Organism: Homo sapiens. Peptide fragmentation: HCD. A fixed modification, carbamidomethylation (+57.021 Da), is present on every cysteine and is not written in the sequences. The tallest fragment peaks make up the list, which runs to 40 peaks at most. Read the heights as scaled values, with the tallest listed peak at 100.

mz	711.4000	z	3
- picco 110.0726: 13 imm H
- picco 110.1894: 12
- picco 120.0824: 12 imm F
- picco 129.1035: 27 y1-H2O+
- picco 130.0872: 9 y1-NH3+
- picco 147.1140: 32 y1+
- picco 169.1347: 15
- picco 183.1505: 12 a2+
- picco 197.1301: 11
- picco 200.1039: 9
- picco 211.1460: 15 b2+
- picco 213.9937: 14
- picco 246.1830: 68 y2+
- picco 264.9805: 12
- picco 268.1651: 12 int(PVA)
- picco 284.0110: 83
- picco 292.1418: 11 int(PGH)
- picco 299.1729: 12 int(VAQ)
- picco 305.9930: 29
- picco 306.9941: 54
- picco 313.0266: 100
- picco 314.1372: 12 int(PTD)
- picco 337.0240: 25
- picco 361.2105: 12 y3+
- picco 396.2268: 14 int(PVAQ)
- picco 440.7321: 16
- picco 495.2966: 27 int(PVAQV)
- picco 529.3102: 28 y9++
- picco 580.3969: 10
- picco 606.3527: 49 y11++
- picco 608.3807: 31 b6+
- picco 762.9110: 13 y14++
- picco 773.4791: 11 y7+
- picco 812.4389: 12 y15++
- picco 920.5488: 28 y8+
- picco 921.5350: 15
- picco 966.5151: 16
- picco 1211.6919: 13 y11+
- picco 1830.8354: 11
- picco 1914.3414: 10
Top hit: LPVAQVPTDPGHFSVLLDVK
Est. probability: 99%
Theoretical neutral mass: 2131.1677 Da; Precursor mass error: +4.9 ppm; Explained intensity: 52%; Bonds covered: 10 of 19; Source protein: Heat shock protein beta-6 (HSPB6, O14558); Location: 62-81; Taxon: Homo sapiens; Observed mass: 2131.178 Da; Order not fixed by the main ion series: L1-P2, V3-Q5, P7-D9, P10-G11, S14-L17